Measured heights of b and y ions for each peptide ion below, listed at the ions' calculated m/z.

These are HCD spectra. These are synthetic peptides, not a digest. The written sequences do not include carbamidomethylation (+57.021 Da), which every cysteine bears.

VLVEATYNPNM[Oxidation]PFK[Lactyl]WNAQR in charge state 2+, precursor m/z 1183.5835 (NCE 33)
175.119	19	y1
213.160	57	b2
303.178	9	y2
312.228	16	b3
374.215	15	y3
441.271	12	b4
488.258	31	y4
512.308	5	b5
613.356	5	b6
674.337	47	y5
738.856	8	y11++
874.453	19	y6
890.462	4	b8
1021.521	7	y7
1101.557	7	b10
1118.574	100	y8
1248.593	4	b11
1265.609	10	y9
1379.652	5	y10
1476.705	52	y11
1590.748	9	y12
1753.812	7	y13
1854.859	6	y14

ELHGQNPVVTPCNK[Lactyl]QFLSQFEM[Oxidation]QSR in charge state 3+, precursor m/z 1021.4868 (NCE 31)
175.119	42	y1
219.111	1	b4++
243.134	1	b2
262.151	100	y2
269.126	1	y4++
283.140	4	b5++
340.162	7	b6++
380.193	11	b3
388.688	8	b7++
390.210	19	y3
437.214	2	b4
514.727	3	y8++
537.245	12	y4
538.280	6	b10++
565.273	8	b5
666.288	13	y5
679.316	48	b6
723.843	5	b13++
776.369	1	b7
808.891	1	y12++
813.356	18	y6
865.912	1	y13++
875.437	19	b8
887.931	7	b15++
941.415	15	y7
974.505	47	b9
1028.447	52	y8
1075.553	37	b10
1094.512	4	y17++
1141.531	30	y9
1288.599	25	y10
1337.125	1	b22++
1416.658	12	y11
1446.679	1	b13

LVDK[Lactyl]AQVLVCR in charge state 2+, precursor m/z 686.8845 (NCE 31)
175.119	88	y1
213.160	100	b2
328.187	33	b3
434.218	4	y3
528.303	33	b4
547.302	1	y4
580.808	3	y9++
599.340	19	b5
646.370	1	y5
727.398	16	b6
774.429	4	y6
826.467	16	b7
1038.619	1	b9
1045.582	1	y8

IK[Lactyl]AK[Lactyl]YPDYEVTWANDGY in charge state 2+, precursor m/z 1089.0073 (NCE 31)
182.081	28	y1
239.103	34	y2
314.207	80	b2
354.130	47	y3
385.245	54	b3
468.173	58	y4
539.210	73	y5
562.287	9	b8++
585.361	66	b4
626.808	19	b9++
676.343	9	b10++
725.289	36	y6
726.866	5	b11++
748.424	100	b5
826.337	23	y7
845.477	2	b6
896.889	1	y14++
932.407	3	y15++
960.504	26	b7
1054.448	16	y9
1123.567	24	b8
1217.511	4	y10
1252.610	17	b9
1351.678	7	b10
1429.591	12	y12
1452.726	8	b11
1638.805	2	b12
1709.842	2	b13

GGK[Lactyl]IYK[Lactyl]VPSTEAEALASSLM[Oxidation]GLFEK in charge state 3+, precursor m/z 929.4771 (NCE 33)
115.050	2	b2
147.113	17	y1
276.155	14	y2
315.166	100	b3
423.224	34	y3
428.250	27	b4
514.260	5	y9++
536.308	7	y4
591.314	18	b5
593.329	42	y5
791.430	39	b6
853.449	17	y7
890.498	57	b7
940.481	25	y8
1027.513	54	y9
1098.550	52	y10
1098.559	52	y20++
1175.631	4	b10
1211.634	19	y11
1282.671	12	y12
1375.710	4	b12
1411.714	7	y13
1482.751	2	y14
1575.790	7	b14
1896.926	4	y18

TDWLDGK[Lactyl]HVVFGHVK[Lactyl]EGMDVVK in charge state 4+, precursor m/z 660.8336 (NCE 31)
147.113	80	y1
173.128	17	y3++
217.082	100	b2
246.181	27	y2
345.250	23	y3
403.161	47	b3
424.220	5	y11+++
460.277	5	y4
489.252	11	y8++
538.786	17	y9++
539.289	3	y14+++
584.975	6	y15+++
607.316	11	y10++
631.272	2	b5
635.827	7	y11++
648.339	14	y6
670.687	32	y17+++
709.030	50	y18+++
709.361	65	y12++
714.351	2	b12++
746.724	39	y19+++
758.895	23	y13++
777.381	16	y7
782.881	5	b13++
808.429	38	y14++
808.751	49	y20+++
847.093	10	y21+++
876.959	18	y15++
932.473	3	b15++
977.017	6	y16++
977.497	46	y8
1025.505	3	b17++
1063.041	34	y18++
1076.566	13	y9
1091.025	3	b18++
1119.583	2	y19++
1148.539	3	b19++
1212.623	1	y20++
1213.625	2	y10
1223.605	1	b10
1270.646	11	y11
1370.674	3	b11
1417.714	6	y12
1516.783	3	y13
1752.910	2	y15

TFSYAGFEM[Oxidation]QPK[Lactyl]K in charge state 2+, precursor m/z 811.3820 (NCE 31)
147.113	70	y1
249.123	70	b2
336.155	47	b3
347.229	14	y2
424.713	4	y6++
444.282	100	y3
498.247	18	y7++
499.219	8	b4
526.758	9	y8++
562.276	6	y9++
570.256	13	b5
572.340	3	y4
719.376	25	y5
848.418	19	y6
995.487	17	y7
1050.424	1	b9
1052.508	81	y8
1123.545	49	y9
1286.609	7	y10
1373.641	20	y11

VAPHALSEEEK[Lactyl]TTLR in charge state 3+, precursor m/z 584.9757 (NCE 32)
171.113	17	b2
175.119	34	y1
245.653	5	y4++
268.166	1	b3
288.203	11	y2
345.711	9	y5++
389.251	22	y3
403.214	1	b8++
405.224	6	b4
467.735	1	b9++
476.262	11	b5
490.298	100	y4
539.275	4	y8++
589.346	14	b6
632.314	2	b11++
676.378	2	b7
682.838	2	b12++
690.414	38	y5
743.381	8	y12++
805.420	9	b8
819.457	25	y6
934.463	11	b9
948.500	13	y7
1063.505	9	b10
1077.542	3	y8
1164.574	2	y9
1277.658	3	y10
1348.695	2	y11